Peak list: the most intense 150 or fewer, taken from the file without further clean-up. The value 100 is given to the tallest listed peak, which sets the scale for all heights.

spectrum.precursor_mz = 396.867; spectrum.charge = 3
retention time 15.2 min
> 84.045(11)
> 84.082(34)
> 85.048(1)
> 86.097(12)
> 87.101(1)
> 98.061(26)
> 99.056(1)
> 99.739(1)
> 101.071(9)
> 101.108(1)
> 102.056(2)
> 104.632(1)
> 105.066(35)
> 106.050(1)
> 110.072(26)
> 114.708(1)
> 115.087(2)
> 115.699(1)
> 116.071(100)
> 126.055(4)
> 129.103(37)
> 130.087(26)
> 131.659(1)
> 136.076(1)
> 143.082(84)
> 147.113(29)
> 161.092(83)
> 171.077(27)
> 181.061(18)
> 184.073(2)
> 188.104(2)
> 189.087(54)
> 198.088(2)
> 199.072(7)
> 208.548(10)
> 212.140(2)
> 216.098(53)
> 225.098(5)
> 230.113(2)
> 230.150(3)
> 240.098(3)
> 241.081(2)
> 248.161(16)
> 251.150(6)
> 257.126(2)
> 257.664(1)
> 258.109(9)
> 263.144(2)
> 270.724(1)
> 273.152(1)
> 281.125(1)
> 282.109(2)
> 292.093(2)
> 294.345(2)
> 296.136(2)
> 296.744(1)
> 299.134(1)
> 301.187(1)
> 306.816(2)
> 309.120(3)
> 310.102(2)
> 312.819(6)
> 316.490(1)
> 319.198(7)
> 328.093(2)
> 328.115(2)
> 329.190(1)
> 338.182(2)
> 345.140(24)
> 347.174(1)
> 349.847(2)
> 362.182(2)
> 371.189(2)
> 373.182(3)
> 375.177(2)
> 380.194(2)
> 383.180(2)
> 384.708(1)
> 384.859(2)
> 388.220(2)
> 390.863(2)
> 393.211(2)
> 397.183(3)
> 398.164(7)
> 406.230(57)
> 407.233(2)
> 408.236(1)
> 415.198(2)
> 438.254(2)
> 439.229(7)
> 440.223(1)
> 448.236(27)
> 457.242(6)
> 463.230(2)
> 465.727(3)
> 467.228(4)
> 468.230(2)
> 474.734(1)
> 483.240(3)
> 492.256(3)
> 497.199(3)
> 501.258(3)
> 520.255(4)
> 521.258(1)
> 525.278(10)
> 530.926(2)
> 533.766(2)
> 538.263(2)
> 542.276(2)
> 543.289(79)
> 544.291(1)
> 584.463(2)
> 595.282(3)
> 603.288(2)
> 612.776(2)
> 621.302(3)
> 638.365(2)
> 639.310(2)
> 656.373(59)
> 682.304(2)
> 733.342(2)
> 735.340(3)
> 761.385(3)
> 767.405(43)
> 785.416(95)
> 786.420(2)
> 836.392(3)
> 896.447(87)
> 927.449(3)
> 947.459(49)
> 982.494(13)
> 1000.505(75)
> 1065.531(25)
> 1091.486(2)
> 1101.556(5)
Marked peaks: 147.11 (y(1) +K), 248.16 (y(2) +T), 319.20 (y(3) +A), 406.23 (y(4) +S), 543.29 (y(5) +H), 656.37 (y(6) +I), 785.42 (y(7) +E), 393.21 (y(7) 2+), 457.24 (y(8) 2+ +Q), 1000.51 (y(9) +S), 1101.56 (y(10) +T), 189.09 (b(2) +ST), 129.10 (y(1)-H2O), 130.09 (y(1)-NH3), 230.15 (y(2)-H2O), 116.07 (y(2)-NH3 2+), 301.19 (y(3)-H2O), 388.22 (y(4)-H2O), 525.28 (y(5)-H2O), 263.14 (y(5)-H2O 2+), 638.37 (y(6)-H2O), 767.41 (y(7)-H2O), 896.45 (y(8)-NH3), 448.24 (y(8)-H2O 2+), 982.49 (y(9)-H2O), 542.28 (y(10)-H2O 2+), 171.08 (b(2)-H2O), 258.11 (b(3)-H2O), 383.18 (b(7)-H2O 2+), 161.09 (a(2)), 390.86 (p-H2O 3+), 188.10 (internal-SQ-CO), 198.09 (internal-SQ-H2O), 216.10 (internal-SQ), 225.10 (internal-HS), 251.15 (internal-IH), 296.14 (internal-HSA), 338.18 (internal-IHS), 345.14 (internal-SQE), 362.18 (internal-EIH-H2O), 380.19 (internal-EIH), 397.18 (internal-HSAT), 467.23 (internal-EIHS), 84.05 (immonium E-H2O), 84.08 (immonium K-NH3), 86.10 (immonium L/I), 101.07 (immonium Q), 101.11 (immonium K), 102.06 (immonium E), 110.07 (immonium H), 85.05 (immonium E-H2O isotope), 87.10 (immonium L/I isotope), 407.23 (y(4) isotope), 408.24 (y(4) 2nd isotope), 468.23 (internal-EIHS isotope), 544.29 (y(5) isotope), 786.42 (y(7) isotope)
Call: STSQEIHSATK, 99%
Mods: none
Molecular formula: C48H81N15O20
Cleavages seen: 10 of 10
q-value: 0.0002
Source protein: Mucin-16 (MUC16, Q8WXI7)
Residues: 9008-9018
Species: Homo sapiens
Measured neutral mass: 1187.579 Da

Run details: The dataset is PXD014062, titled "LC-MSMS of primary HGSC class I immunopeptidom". organism=Homo sapiens. Tumor homogenized in CHAPS lysis buffer; MHC class I peptides immunoprecipitated with W6/32 antibody beads, dried; nano-LC C18 56-min gradient on Q Exactive HF, data-dependent top-20 MS/MS. Sample details: material: ovarian tumor tissue; clinical group: high-grade serous ovarian carcinoma; extract: MHC class I immunoprecipitated peptides (W6/32). No protease was added before measurement. Instrument used: Q Exactive HF.